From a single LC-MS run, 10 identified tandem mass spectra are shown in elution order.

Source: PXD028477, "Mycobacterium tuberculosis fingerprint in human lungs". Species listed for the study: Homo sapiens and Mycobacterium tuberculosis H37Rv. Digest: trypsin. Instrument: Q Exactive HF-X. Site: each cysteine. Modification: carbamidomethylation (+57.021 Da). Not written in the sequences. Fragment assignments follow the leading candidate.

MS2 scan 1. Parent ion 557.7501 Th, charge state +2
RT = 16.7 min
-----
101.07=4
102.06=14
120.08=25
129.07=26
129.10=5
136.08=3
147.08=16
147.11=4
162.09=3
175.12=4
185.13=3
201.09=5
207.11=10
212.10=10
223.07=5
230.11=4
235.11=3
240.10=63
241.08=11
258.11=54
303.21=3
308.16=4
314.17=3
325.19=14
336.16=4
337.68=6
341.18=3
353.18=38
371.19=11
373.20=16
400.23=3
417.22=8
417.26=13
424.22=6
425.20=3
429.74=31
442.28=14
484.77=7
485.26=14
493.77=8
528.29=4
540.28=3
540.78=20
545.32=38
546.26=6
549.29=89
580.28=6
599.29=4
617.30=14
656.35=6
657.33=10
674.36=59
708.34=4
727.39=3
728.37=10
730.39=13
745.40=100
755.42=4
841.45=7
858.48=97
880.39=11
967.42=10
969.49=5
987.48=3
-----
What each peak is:
101.07	immonium Q
120.08	immonium F
136.08	immonium Y
175.12	y1
207.11	a2
235.11	b2
417.22	y4
580.28	y5
708.34	y6
880.39	y8
967.42	y9
Candidate: FSGDQYNAGR
Estimated probability: 0.90
Could also be: none in contention
Molecular formula: C47H67N15O17 | Monoisotopic mass: 1113.4839 Da | Source protein: Peptidoglycan endopeptidase RipB (ripB, P9WHU5)

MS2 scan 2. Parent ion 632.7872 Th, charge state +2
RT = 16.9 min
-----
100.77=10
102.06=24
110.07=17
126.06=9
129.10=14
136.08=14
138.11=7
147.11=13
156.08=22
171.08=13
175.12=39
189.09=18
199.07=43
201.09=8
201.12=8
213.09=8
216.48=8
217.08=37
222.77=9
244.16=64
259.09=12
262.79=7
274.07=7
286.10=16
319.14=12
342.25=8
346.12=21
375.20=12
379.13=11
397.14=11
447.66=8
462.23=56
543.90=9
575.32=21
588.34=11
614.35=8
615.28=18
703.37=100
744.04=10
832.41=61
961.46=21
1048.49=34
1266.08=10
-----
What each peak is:
102.06	a1
175.12	y1
189.09	a2
199.07	b2-H2O
201.09	int. EA
201.12	int. LS
217.08	b2
259.09	int. EE
286.10	b3-H2O
346.12	int. SEE
375.20	y3
462.23	y4
575.32	y5
703.37	y7
832.41	y8
961.46	y9
1048.49	y10
Candidate: ESSEEAGLSAER
Estimated probability: 0.99
Could also be: none in contention
Molecular formula: C49H81N15O24 | Monoisotopic mass: 1263.5579 Da | Source protein: Putative 8-oxo-dGTP diphosphatase 3 (mutT3, P9WIX9)

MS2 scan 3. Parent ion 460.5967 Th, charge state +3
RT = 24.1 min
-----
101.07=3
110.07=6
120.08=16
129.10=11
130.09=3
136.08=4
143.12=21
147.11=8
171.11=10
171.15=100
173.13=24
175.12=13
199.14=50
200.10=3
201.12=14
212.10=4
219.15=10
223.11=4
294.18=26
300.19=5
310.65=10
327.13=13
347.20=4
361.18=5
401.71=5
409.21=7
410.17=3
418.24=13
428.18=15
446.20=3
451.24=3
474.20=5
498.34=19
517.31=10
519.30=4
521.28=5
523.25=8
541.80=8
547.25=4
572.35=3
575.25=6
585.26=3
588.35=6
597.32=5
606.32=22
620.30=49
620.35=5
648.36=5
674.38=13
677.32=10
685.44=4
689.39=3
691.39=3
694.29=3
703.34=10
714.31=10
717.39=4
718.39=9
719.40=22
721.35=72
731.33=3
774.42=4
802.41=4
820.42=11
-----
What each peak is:
110.07	immonium H
175.12	y1
347.20	y3
418.24	y4
517.31	y5
521.28	b6
588.35	y6
620.35	b7
689.39	y7
691.39	b8
774.42	b9-H2O
Candidate: ALHGAAVATAVATAR
Estimated probability: 0.90
Could also be: none in contention
Molecular formula: C59H102N20O18 | Monoisotopic mass: 1378.7681 Da | Source protein: Probable cytosol aminopeptidase (pepA, P9WHT3)

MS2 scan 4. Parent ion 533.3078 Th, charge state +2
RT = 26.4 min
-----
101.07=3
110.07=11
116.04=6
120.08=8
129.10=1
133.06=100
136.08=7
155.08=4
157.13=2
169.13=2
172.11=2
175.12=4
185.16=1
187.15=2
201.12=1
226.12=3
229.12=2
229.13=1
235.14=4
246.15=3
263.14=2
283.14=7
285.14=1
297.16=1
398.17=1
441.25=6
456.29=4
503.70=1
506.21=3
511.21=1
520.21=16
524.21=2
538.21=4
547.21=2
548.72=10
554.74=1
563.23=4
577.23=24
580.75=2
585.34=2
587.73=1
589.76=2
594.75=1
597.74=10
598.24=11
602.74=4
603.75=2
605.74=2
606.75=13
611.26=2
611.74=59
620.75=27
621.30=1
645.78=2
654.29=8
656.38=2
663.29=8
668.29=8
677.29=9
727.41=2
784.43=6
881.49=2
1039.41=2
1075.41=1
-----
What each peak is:
157.13	a2
175.12	y1
229.13	y2-NH3
441.25	y9++
456.29	y4
585.34	y5
656.38	y6
727.41	y7
784.43	y8
881.49	y9
Candidate: AIPGAAEPIAR
Estimated probability: 0.90
Could also be: none in contention
Molecular formula: C47H80N14O14 | Monoisotopic mass: 1064.5978 Da | Source protein: Probable integral membrane protein (Rv1140, O06540)

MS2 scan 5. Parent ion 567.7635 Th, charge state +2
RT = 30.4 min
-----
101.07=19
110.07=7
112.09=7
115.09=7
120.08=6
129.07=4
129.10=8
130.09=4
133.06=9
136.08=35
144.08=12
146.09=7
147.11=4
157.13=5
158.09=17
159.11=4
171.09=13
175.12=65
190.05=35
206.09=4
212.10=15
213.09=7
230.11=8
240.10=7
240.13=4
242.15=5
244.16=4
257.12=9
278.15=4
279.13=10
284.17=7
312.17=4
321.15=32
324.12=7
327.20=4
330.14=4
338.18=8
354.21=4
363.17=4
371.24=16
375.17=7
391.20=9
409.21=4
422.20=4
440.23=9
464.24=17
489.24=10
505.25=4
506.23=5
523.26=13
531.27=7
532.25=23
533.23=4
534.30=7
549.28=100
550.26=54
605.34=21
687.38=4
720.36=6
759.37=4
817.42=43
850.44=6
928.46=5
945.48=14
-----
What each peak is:
101.07	immonium Q
112.09	immonium R-NH3
136.08	immonium Y
158.09	y1-NH3
175.12	y1
190.05	b1
354.21	y3-NH3
371.24	y3
409.21	y7++
464.24	y8-H2O++
534.30	y4
605.34	y5
720.36	y6
817.42	y7
928.46	y8-NH3
945.48	y8
Candidate: [Acetyl]-M[Oxidation]QPDAYPVR
Estimated probability: 0.99
Could also be: none in contention
Molecular formula: C49H75N13O16S | Monoisotopic mass: 1133.5175 Da | Source protein: Possible transmembrane protein (Rv1888c, O07744)

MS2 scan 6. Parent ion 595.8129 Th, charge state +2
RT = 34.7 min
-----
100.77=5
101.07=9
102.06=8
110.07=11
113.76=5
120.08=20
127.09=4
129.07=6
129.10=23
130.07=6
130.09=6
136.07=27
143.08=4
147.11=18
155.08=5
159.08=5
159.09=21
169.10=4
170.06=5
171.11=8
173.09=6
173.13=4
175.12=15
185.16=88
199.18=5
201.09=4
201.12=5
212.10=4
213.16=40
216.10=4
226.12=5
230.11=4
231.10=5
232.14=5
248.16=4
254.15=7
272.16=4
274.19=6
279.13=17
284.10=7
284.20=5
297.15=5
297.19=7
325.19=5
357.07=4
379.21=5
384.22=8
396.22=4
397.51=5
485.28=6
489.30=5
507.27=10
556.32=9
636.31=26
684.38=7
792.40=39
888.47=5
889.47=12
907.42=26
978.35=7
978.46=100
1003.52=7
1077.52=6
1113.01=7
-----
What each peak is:
101.07	immonium Q
102.06	immonium E
120.08	immonium F
171.11	int. VA
175.12	y1
185.16	a2
213.16	b2
232.14	y2
284.20	b3
379.21	y3
507.27	y4
636.31	y5
792.40	y7
907.42	y8
978.46	y9
1077.52	y10
Candidate: LVADGVEQFGR
Estimated probability: 0.99
Could also be: none in contention
Molecular formula: C52H83N15O17 | Monoisotopic mass: 1189.6091 Da | Source protein: Uncharacterized NAD-dependent oxidoreductase Rv0687 (Rv0687, P9WGS7)
Probable second peptide in the scan: WNGFQAGGPVR, charge 2, m/z 594.80; its peaks: y2 274.19, y5 485.28, y6 556.32, y7 684.38, y9 888.47

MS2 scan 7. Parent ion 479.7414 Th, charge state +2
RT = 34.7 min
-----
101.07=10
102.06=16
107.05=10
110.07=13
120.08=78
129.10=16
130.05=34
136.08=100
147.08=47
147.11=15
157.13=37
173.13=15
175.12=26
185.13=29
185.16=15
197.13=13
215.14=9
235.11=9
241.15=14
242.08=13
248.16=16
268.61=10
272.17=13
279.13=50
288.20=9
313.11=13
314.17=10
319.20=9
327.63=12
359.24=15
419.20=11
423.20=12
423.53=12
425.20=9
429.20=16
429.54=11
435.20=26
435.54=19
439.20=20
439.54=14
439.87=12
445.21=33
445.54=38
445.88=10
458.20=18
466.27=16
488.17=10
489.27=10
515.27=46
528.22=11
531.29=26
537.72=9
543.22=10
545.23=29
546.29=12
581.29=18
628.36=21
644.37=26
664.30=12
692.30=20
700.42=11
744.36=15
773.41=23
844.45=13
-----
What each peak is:
175.12	y1
242.08	b3-H2O
313.11	b4-H2O
515.27	y4
628.36	y5
Candidate: DGSAIGPWR
Estimated probability: 0.90
Could also be: none in contention
Molecular formula: C42H63N13O13 | Monoisotopic mass: 957.4668 Da | Source protein: Probable conserved Mce associated transmembrane protein (Rv0176, O07420)

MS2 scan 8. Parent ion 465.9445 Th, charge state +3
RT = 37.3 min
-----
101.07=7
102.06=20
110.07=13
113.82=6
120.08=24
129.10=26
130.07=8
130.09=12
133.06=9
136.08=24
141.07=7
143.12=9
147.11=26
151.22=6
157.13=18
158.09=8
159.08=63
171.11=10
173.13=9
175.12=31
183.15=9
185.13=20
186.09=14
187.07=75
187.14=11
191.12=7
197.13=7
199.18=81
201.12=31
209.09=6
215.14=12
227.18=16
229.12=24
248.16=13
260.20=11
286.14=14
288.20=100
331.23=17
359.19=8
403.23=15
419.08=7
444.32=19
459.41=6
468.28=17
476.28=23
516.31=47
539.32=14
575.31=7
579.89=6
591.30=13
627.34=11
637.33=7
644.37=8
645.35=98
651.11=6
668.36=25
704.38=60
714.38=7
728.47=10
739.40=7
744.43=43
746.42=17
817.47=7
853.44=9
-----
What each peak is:
102.06	immonium E
129.10	y1-H2O
130.09	y1-NH3
147.11	y1
260.20	y2
331.23	y3
444.32	y4
468.28	b4
539.32	b5
668.36	b6
728.47	y7
739.40	b7
853.44	b8
Candidate: KPEIAEANVLALK
Estimated probability: 0.90
Could also be: none in contention
Molecular formula: C63H110N16O19 | Monoisotopic mass: 1394.8133 Da | Source protein: 2-oxoglutarate oxidoreductase subunit KorA (korA, O53182)
Probable second peptide in the scan: DAVELDLR, charge 2, m/z 465.75; its peaks: y1 175.12, b2 187.07, b3 286.14, y2 288.20, y3 403.23, y4 516.31, y5 645.35, y6 744.43

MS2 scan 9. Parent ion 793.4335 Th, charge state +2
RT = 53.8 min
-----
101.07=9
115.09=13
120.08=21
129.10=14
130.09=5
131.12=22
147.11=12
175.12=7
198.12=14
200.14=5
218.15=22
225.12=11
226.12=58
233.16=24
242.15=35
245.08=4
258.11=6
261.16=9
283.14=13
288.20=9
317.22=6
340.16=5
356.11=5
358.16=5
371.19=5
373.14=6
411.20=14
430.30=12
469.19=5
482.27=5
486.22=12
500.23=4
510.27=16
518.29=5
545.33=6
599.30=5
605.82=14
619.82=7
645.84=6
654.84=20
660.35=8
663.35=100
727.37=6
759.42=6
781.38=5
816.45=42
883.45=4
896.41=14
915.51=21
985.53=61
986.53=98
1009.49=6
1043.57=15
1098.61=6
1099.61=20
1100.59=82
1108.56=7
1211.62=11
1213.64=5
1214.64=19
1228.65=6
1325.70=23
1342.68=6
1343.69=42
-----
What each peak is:
101.07	immonium Q
120.08	immonium F
129.10	y1-H2O
130.09	y1-NH3
147.11	y1
198.12	int. PQ-CO
200.14	y2-H2O
218.15	y2
226.12	int. PQ
233.16	a2
261.16	b2
283.14	int. PQG
317.22	y3
340.16	int. PQGG
371.19	int. VGVD
411.20	int. PQGGA
430.30	y4
510.27	int. PQGGAV
545.33	y5
605.82	y13-H2O++
654.84	y14-NH3++
660.35	y6
663.35	y14++
759.42	y7
816.45	y8
915.51	y9
1043.57	y11
1100.59	y12
1211.62	y13-NH3
1228.65	y13
1325.70	y14
Candidate: LFPQGGAVGVDDLVAK
Estimated probability: 0.99
Could also be: none in contention
Molecular formula: C72H116N18O22 | Monoisotopic mass: 1584.8512 Da | Source protein: Large ribosomal subunit protein uL15 (rplO, P9WHD7)

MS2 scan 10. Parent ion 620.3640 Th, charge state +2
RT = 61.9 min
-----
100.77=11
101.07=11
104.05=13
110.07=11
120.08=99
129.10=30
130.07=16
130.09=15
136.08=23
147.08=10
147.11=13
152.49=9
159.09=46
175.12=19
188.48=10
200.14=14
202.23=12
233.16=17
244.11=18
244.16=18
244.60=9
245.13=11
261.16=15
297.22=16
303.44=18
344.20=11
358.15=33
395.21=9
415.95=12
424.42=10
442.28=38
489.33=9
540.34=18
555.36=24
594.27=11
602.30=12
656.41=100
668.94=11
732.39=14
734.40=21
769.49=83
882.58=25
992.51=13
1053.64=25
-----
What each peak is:
159.09	immonium W
175.12	y1
244.11	b2
358.15	b3
442.28	y4
555.36	y5
656.41	y6
769.49	y7
882.58	y8
1053.64	y10
Candidate: WGNLLTLPVAR
Estimated probability: 0.99
Could also be: none in contention
Molecular formula: C58H94N16O14 | Monoisotopic mass: 1238.7135 Da | Source protein: UPF0182 protein Rv3193c (Rv3193c, P9WFL3)